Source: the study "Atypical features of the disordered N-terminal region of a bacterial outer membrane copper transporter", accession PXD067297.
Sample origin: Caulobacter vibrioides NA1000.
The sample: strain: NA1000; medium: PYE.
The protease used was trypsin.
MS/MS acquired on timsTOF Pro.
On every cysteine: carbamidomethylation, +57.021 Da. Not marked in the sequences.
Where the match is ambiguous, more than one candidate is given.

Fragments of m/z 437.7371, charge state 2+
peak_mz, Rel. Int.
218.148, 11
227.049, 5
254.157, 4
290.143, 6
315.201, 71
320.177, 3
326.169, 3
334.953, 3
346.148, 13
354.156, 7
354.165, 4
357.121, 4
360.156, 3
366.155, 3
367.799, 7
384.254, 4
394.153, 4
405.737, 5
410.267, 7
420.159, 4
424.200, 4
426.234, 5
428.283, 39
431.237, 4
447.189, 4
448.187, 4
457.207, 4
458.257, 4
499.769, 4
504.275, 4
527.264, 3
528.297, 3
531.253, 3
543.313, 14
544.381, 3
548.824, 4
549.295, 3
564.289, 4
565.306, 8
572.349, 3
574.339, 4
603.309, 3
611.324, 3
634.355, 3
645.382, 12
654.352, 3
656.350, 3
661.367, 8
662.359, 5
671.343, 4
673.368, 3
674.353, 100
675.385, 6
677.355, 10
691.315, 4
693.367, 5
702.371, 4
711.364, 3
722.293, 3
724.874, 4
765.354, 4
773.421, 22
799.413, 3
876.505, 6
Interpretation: TVMDLPAK (99%)
Molecular formula: C38H67N9O12S | Protein's organism: Caulobacter vibrioides | Neutral mass: 873.460 Da
Annotated peaks: y6 674.353, y3 315.201, y4 428.283, y7 773.421, y5 543.313, y2 218.148, internal MDLP 457.207, b4 447.189, internal DLP 326.169, internal MDL 360.156